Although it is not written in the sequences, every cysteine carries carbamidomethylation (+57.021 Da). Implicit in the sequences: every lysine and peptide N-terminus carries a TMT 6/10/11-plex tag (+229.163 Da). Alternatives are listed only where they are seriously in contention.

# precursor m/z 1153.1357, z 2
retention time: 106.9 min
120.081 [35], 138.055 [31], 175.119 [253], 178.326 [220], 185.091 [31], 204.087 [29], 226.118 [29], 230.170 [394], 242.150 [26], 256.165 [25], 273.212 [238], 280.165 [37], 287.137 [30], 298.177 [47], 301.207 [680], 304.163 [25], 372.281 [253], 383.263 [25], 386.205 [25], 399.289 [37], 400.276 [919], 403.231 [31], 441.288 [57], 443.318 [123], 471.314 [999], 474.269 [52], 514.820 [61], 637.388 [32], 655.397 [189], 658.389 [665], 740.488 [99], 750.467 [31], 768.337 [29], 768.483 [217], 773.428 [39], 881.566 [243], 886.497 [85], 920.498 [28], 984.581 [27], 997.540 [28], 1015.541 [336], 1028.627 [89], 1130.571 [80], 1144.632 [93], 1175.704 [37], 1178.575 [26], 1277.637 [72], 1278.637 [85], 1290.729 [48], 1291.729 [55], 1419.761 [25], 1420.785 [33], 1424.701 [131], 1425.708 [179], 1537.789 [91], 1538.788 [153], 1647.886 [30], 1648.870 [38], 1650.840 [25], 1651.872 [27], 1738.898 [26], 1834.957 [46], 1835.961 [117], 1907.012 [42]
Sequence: AVAPSIIFFDELDALAVER [very strong]
PTMs: only the fixed ones
Calculated mass: 2304.2568 Da
Intensity explained: 88%
Bonds covered: 15 of 18
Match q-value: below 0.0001
Protein match: ATPase family gene 2 protein homolog A (AFG2A, Q8NB90)
Species: Homo sapiens
Residues whose order the peaks leave open: P4-S5, L12-D13, A14-L15
Peak assignments:
* 471.314 = b3
* 400.276 = b2
* 301.207 = b1
* 658.389 = y6
* 230.170 = cleaved tag
* 1015.541 = y9
* 175.119 = y1
* 372.281 = a2
* 881.566 = b7
* 273.212 = a1
* 768.483 = b6
* 655.397 = b5
* 1425.708 = y12+i
* 1538.788 = y13+i
* 1424.701 = y12
* 443.318 = a3
* 740.488 = a6
* 1144.632 = precursor-NH3(2+)
* 1537.789 = y13
* 1028.627 = b8
* 1278.637 = y11+i
* 886.497 = y8
* 1130.571 = y10
* 1277.637 = y11
* 1291.729 = b10+i
* 474.269 = y4
* 1290.729 = b10
* 298.177 = internal PSI
* 1834.957 = y16
* 1175.704 = b9
* 280.165 = internal PSI-H2O
* 120.081 = imm. F
* 637.388 = b5-H2O
* 403.231 = y3
* 750.467 = b6-H2O
* 185.091 = internal PS
* 287.137 = y2-NH3
* 1647.886 = b13
* 997.540 = y9-H2O
* 1419.761 = b11
* 256.165 = internal ALA
* 386.205 = y3-NH3
* 304.163 = y2

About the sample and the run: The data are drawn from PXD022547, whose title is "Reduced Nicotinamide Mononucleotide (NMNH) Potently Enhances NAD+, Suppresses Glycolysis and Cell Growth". The sample was taken from Homo sapiens. Sample conditions: material: cultured cells. The sample was digested using trypsin. MS/MS on Orbitrap Fusion Lumos, fragmentation by HCD.